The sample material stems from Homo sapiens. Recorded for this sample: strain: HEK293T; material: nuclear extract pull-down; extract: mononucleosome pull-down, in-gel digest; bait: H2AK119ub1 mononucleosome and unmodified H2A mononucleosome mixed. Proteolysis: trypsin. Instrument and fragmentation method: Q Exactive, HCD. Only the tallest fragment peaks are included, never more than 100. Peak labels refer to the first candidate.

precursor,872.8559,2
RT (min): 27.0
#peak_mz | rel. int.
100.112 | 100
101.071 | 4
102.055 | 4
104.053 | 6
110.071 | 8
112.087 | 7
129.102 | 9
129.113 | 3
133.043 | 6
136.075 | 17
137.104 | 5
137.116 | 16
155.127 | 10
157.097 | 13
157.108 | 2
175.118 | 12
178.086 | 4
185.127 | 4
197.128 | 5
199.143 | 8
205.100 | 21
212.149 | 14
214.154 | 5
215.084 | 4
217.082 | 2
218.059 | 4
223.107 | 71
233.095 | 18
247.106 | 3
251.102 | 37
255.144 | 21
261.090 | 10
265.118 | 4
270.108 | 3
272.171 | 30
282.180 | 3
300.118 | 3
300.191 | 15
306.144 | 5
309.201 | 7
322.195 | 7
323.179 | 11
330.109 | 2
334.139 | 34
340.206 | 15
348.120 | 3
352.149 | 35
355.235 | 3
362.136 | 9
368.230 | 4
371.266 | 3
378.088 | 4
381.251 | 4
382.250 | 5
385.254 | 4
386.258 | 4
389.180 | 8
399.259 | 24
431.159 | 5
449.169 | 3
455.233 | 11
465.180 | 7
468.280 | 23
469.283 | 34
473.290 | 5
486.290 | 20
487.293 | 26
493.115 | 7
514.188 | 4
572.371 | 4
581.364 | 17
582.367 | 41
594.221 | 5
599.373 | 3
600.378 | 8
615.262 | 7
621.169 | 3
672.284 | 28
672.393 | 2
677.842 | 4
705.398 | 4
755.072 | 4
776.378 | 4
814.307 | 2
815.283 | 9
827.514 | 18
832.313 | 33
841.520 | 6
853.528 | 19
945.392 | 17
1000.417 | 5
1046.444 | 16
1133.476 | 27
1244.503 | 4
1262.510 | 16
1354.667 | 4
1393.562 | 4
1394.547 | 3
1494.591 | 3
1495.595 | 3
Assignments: 155.127 y1 +K[+8.0142], 212.149 y2 +G, 340.206 y3 +Q, 455.233 y4 +D, 615.262 y5 +C[+57.0215], 672.284 y6 +G, 832.313 y7 +C[+57.0215], 945.392 y8 +L, 1046.444 y9 +T, 1133.476 y10 +S, 1262.510 y11 +E, 1393.562 y12 +M, 251.102 b2 +SY, 352.149 b3 +T, 137.116 y1-H2O, 322.195 y3-H2O, 323.179 y3-NH3, 814.307 y7-H2O, 815.283 y7-NH3, 1244.503 y11-H2O, 334.139 b3-H2O, 465.180 b4-H2O, 594.221 b5-H2O, 223.107 a2, 330.109 MES-H2O internal, 348.120 MES internal, 362.136 TME internal, 378.088 C[+57.0215]GC[+57.0215] internal, 449.169 TMES internal, 493.115 C[+57.0215]GC[+57.0215]D internal, 101.071 imm(Q), 102.055 imm(E), 104.053 imm(M), 133.043 imm(C(cam)), 136.075 imm(Y)
Leading candidate: SYTMESTLC[+57.0215]GC[+57.0215]DQGK[+8.0142], 0.99
PTMs: carbamidomethylation on C9, carbamidomethylation on C11 and a heavy SILAC label on K15 | Chemical formula: C62[13C]6H109N17[15N]2O28S3 | Precursor error: -1.2 ppm | Matched intensity: 43% | Bonds covered: 13 of 14 | Organism: Homo sapiens | Measured neutral mass: 1743.697 Da